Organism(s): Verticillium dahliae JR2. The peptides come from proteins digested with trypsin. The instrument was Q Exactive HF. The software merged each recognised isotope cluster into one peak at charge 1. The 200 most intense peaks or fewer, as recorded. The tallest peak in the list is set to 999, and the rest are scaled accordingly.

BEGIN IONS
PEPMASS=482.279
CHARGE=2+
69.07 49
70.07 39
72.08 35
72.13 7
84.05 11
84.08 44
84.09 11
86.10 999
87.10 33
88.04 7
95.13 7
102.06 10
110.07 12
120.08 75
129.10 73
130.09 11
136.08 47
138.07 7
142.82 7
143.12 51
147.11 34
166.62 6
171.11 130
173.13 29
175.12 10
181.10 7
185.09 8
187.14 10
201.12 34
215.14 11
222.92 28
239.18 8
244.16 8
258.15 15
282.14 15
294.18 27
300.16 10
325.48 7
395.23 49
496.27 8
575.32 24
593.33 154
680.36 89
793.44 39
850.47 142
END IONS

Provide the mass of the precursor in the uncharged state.
It comes to 962.543 Da, via (m/z − 1.00728) × 2.

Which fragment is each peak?
y1 = 147.11; y2 = 294.18; y3 = 395.23; y4 = 496.27; y5 = 593.33; y6 = 680.36; y7 = 793.44; y8 = 850.47; b2 = 171.11; y1-H2O = 129.10; y1-NH3 = 130.09; y5-H2O = 575.32; a2 = 143.12; LS-CO internal = 173.13; SP internal = 185.09; LS internal = 201.12; GLS internal = 258.15; PTT-H2O internal = 282.14; PTT internal = 300.16; immonium P = 70.07; immonium K-NH3 = 84.08; immonium L/I = 86.10; immonium F = 120.08; immonium L/I+i = 87.10

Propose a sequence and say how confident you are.
IGLSPTTFK
Match probability: 0.99

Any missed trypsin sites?
Zero missed sites.